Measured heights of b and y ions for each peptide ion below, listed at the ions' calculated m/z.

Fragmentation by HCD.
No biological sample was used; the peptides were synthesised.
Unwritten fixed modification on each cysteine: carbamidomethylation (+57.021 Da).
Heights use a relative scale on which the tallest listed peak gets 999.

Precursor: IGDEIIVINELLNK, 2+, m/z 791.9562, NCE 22
147.113 100 y1
171.113 30 b2
261.156 360 y2
286.140 140 b3
374.240 310 y3
415.182 639 b4
487.324 140 y4
528.266 999 b5
616.366 90 y5
641.350 609 b6
706.903 20 y12++
730.409 539 y6
735.414 20 y13++
740.419 490 b7
843.493 669 y7
853.503 230 b8
942.562 849 y8
967.546 30 b9
1055.646 869 y9
1096.589 60 b10
1168.730 150 y10
1209.672 100 b11
1297.773 30 y11
1322.757 80 b12
1412.800 20 y12
1436.800 30 b13
1469.821 30 y13

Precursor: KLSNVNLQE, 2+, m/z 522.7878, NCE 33
148.060 555 y1
242.186 136 b2
276.119 222 y2
443.261 271 b4
542.330 493 b5
656.373 999 b6
769.457 592 b7
897.515 173 b8

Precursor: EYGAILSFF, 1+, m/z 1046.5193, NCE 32
166.086 91 y1
293.113 148 b2
313.155 340 y2
350.135 636 b3
400.187 79 y3
421.172 999 b4
534.256 363 b5
647.340 57 b6

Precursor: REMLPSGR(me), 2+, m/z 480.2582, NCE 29
189.135 999 y1
286.151 100 b2
417.191 70 b3
430.241 559 y4
530.276 619 b4
543.325 300 y5
674.365 659 y6
714.360 300 b6
771.382 779 b7
803.408 769 y7

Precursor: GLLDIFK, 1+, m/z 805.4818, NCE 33
147.113 140 y1
171.113 230 b2
284.197 190 b3
294.181 490 y2
399.224 999 b4
407.265 260 y3
512.308 210 b5
522.292 210 y4
635.376 120 y5
659.376 30 b6

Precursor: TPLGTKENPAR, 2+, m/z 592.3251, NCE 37
175.119 200 y1
199.108 240 b2
246.156 10 y2
312.192 90 b3
343.209 130 y3
357.698 60 y6++
369.213 80 b4
408.222 20 y7++
436.733 180 y8++
457.252 220 y4
470.261 20 b5
493.275 180 y9++
541.801 480 y10++
586.294 280 y5
598.356 20 b6
714.389 240 y6
727.398 10 b7
815.437 200 y7
841.441 10 b8
872.458 999 y8
938.494 10 b9
985.543 480 y9
1082.595 40 y10

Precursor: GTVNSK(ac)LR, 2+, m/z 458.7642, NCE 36
159.076 130 b2
175.119 260 y1
258.145 80 b3
288.203 120 y2
372.188 80 b4
458.309 140 y3
545.341 440 y4
659.383 999 y5
758.452 280 y6

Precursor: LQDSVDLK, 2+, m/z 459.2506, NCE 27
147.113 80 y1
242.150 280 b2
260.197 350 y2
357.177 50 b3
375.224 110 y3
402.709 60 y7++
474.292 30 y4
561.324 150 y5
658.304 50 b6
676.351 999 y6
804.410 230 y7

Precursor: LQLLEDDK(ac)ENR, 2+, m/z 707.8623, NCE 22
175.119 40 y1
242.150 859 b2
289.162 60 y2
355.234 549 b3
418.204 60 y3
468.318 210 b4
530.749 10 y8++
587.291 240 y9++
588.310 60 y4
597.361 130 b5
651.320 170 y10++
703.337 90 y5
712.388 50 b6
818.364 360 y6
827.415 30 b7
947.406 689 y7
997.520 40 b8
1060.491 589 y8
1126.563 40 b9
1173.575 999 y9
1240.606 20 b10

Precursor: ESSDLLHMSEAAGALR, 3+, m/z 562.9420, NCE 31
175.119 140 y1
217.082 80 b2
244.153 90 y5++
279.672 20 y6++
288.203 80 y2
359.240 120 y3
416.262 999 y4
487.299 689 y5
521.759 490 y10++
558.336 519 y6
578.301 260 y11++
634.843 160 y12++
687.378 190 y7
692.356 220 y13++
735.872 340 y14++
774.410 380 y8
779.388 170 y15++
905.451 390 y9
1042.510 130 y10

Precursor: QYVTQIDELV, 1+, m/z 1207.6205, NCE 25
492.245 390 b4
620.304 519 b5
733.388 509 b6
848.415 360 b7
977.457 869 b8
1090.542 999 b9

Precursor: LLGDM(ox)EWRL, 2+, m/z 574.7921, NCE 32
132.102 10 y1
227.175 170 b2
284.197 20 b3
288.203 80 y2
375.684 40 y5++
399.224 10 b4
433.197 30 y6++
461.708 30 y7++
474.282 160 y3
509.245 10 b8++
518.250 150 y8++
603.325 110 y4
750.360 140 y5
865.387 80 y6
922.409 999 y7
1035.493 150 y8

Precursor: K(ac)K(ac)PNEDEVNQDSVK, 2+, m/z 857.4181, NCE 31
147.113 20 y1
246.181 10 y2
333.213 40 y3
341.218 460 b2
448.240 40 y4
576.299 40 y5
687.313 170 y12++
690.342 150 y6
772.365 70 y13++
789.410 70 y7
918.453 80 y8
925.426 10 b7
1033.480 80 y9
1162.522 60 y10
1276.565 60 y11
1373.618 999 y12
1543.724 10 y13

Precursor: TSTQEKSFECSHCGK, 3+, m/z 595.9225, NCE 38
147.113 200 y1
189.087 611 b2
204.134 300 y2
251.116 78 y4++
294.632 55 y5++
364.165 999 y3
374.647 166 y6++
418.193 55 b4
439.168 55 y7++
501.224 522 y4
556.218 133 y9++
588.256 544 y5
620.266 222 y10++
684.787 222 y11++
748.286 766 y6
762.363 44 b7
799.340 255 y13++
842.856 122 y14++
877.329 433 y7
1024.397 344 y8
1111.430 788 y9
1239.525 200 y10
1368.567 100 y11